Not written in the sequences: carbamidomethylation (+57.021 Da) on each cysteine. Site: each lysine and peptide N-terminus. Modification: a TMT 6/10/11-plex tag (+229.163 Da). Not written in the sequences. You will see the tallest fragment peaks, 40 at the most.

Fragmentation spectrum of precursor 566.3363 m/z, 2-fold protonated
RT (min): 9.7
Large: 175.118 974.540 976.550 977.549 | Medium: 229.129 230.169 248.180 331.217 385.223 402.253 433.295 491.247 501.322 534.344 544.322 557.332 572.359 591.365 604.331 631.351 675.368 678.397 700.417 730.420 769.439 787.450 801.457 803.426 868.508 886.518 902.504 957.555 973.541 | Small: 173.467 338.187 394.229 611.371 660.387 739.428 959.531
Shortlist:
* TAVAQSVAR - 99%
Modifications: only the fixed ones | Molecular formula: C45[13C]4H87N14[15N]O15 | Mass error: -2.7 ppm | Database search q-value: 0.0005 | Measured neutral mass: 1130.658 Da | Residues whose order the peaks leave open: none
Peak assignments: 175.118 y1; 229.129 y2-NH3; 230.169 tag ion; 331.217 b1; 402.253 b2; 501.322 b3; 557.332 parent-H2O²⁺; 572.359 b4; 631.351 y6; 700.417 b5; 730.420 y7; 769.439 b6-H2O; 787.450 b6; 801.457 y8; 868.508 b7-H2O; 886.518 b7; 957.555 b8
Another precursor seems to contribute: NM(ox)IAQSQSGTGK (3+, m/z 565.97): 433.295 y2; 491.247 b2; 534.344 y3; 591.365 y4; 604.331 b3; 675.368 b4; 678.397 y5; 803.426 b5

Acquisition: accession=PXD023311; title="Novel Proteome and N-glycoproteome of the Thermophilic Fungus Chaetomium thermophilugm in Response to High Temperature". Organism: Thermochaetoides thermophila. Protein digestion was performed with trypsin. Note that the data were acquired on Q Exactive Plus with HCD fragmentation.